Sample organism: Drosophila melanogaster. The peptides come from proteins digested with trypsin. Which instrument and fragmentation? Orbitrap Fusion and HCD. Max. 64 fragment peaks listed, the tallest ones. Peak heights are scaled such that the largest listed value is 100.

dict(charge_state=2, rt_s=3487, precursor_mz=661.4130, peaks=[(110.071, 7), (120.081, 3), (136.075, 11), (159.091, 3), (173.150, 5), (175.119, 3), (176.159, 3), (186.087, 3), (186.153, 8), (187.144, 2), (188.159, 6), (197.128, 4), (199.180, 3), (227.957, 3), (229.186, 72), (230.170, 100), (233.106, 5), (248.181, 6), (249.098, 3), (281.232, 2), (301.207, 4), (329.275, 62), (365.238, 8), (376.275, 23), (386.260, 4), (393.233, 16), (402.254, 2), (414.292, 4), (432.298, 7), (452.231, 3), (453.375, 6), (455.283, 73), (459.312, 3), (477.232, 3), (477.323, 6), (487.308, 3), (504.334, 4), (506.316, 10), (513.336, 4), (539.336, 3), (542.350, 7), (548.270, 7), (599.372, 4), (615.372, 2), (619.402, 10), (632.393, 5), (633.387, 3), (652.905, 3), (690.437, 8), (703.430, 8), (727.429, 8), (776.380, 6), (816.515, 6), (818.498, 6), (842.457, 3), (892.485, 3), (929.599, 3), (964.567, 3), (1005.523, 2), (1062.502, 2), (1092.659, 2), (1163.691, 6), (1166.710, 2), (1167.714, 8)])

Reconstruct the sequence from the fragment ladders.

The 2+ precursor at m/z 661.4130 corresponds to a neutral mass of 1320.811 Da.

The y ladder begins at 19.018 (water plus a proton) and is read from the C-terminus:
y1 376.275: +357.257 = K(+229.16)
y2 504.334: +128.059 = Q
y3 632.393: +128.059 = Q
y4 703.430: +71.037 = A
y5 816.515: +113.085 = L/I
y6 929.599: +113.084 = L/I
Subtracting the last y ion from MH+: 392.22 = Y with the terminal +229.16

Beginning at a proton (1.007), read the b ions from the N-terminus:
b1 393.233: +392.226 = Y with the terminal +229.16
b2 506.316: +113.083 = L/I
b3 619.402: +113.086 = L/I
b4 690.437: +71.035 = A
b5 818.498: +128.061 = Q
Delta mass, final b ion to full peptide (MH+ minus water): 485.31 = maybe K(+229.16) + Q; order not shown

The peptide matched here is [+229.1629]-YLLAQQK[+229.1629]; its mass is calculated as 1320.817 Da. The steps do not tell L from I, so the letters chosen there are not shown by the ladders.

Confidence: 99%
Peaks accounted for:
y1: 376.275
y2: 504.334
y3: 632.393
y4: 703.430
y5: 816.515
y6: 929.599
b1: 393.233
b2: 506.316
b3: 619.402
b4: 690.437
b5: 818.498
y2-NH3: 487.308
y3-NH3: 615.372
a1: 365.238
prec-NH3²⁺: 652.905
Y immonium: 136.075
whole tag: 230.170